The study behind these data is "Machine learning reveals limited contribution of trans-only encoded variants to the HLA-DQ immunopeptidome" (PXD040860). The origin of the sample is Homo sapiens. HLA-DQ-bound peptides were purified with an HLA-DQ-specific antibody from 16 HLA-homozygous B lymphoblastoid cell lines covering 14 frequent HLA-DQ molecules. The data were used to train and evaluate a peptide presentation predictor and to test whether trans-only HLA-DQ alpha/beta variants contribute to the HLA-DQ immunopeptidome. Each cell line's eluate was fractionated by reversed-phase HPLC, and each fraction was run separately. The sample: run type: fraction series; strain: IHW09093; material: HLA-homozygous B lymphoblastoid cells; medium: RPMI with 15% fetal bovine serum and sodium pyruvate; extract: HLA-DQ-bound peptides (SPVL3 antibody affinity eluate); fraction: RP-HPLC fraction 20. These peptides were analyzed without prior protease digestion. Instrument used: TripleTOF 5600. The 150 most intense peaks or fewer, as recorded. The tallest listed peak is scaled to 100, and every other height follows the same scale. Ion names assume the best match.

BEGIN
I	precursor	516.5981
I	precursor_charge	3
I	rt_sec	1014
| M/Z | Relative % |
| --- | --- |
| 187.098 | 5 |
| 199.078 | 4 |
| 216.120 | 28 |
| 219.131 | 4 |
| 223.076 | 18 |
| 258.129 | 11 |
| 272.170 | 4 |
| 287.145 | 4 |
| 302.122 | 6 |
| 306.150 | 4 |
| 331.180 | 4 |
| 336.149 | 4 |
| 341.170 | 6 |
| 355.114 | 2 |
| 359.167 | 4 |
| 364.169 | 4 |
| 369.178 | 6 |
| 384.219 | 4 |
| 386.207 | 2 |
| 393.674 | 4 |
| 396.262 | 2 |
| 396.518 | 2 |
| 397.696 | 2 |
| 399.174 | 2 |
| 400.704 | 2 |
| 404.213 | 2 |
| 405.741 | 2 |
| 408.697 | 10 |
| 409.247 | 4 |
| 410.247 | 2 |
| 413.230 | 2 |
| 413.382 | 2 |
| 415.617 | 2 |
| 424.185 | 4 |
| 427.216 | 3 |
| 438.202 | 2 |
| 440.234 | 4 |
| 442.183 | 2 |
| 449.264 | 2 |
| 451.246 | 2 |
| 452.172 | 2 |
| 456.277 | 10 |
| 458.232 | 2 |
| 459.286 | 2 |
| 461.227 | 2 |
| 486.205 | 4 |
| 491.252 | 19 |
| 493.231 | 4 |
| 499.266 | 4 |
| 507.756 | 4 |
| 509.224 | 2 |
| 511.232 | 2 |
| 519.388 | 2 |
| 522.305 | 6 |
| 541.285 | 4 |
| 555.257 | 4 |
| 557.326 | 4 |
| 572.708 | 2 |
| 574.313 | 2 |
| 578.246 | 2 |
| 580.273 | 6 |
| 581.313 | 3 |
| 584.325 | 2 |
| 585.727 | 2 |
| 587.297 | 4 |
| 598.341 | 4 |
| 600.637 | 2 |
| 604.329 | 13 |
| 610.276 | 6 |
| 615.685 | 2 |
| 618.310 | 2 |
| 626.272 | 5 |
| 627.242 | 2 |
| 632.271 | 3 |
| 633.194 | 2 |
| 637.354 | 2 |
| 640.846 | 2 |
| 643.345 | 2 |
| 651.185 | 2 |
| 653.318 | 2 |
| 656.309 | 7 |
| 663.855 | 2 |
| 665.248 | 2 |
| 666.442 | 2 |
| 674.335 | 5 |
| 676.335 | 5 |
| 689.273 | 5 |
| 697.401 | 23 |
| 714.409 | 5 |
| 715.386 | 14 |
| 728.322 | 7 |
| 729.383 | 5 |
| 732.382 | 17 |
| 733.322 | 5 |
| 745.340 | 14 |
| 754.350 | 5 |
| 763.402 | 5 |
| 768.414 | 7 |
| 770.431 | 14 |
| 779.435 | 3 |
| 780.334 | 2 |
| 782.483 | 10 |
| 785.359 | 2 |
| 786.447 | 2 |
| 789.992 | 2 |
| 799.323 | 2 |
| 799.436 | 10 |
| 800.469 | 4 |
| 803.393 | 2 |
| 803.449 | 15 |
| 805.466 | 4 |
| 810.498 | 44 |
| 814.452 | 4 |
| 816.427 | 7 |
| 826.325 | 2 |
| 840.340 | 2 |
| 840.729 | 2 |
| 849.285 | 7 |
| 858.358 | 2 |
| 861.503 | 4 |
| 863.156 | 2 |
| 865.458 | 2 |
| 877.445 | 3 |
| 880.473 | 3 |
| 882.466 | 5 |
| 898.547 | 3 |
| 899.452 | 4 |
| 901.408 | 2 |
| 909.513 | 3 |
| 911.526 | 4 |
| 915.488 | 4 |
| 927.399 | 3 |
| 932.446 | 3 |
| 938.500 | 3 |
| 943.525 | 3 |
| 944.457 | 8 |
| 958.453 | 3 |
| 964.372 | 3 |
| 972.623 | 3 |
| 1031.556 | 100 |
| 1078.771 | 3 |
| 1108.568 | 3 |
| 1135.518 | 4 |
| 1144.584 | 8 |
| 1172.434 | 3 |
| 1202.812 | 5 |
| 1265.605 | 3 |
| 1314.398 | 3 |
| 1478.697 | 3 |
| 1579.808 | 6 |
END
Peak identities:
| m/z | ion |
|---|---|
| 404.213 | y3 +EQK |
| 491.252 | y4 +S |
| 604.329 | y5 +I |
| 732.382 | y6 +Q |
| 803.449 | y7 +A |
| 359.167 | b3 +WTA |
| 458.232 | b4 +V |
| 674.335 | b6 +DT |
| 745.340 | b7 +A |
| 816.427 | b8 +A |
| 944.457 | b9 +Q |
| 1144.584 | b11 +IS |
| 386.207 | y3-H2O |
| 587.297 | y5-NH3 |
| 714.409 | y6-H2O |
| 715.386 | y6-NH3 |
| 958.453 | y9-NH3 |
| 341.170 | b3-H2O |
| 440.234 | b4-H2O |
| 555.257 | b5-H2O |
| 656.309 | b6-H2O |
| 927.399 | b9-NH3 |
| 331.180 | a3 |
Best hit: WTAVDTAAQISEQK
Confidence: 98%
Alternatives: none close
Monoisotopic mass: 1546.7627 Da
Share of listed intensity explained: 21%
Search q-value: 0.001
Taxon: Homo sapiens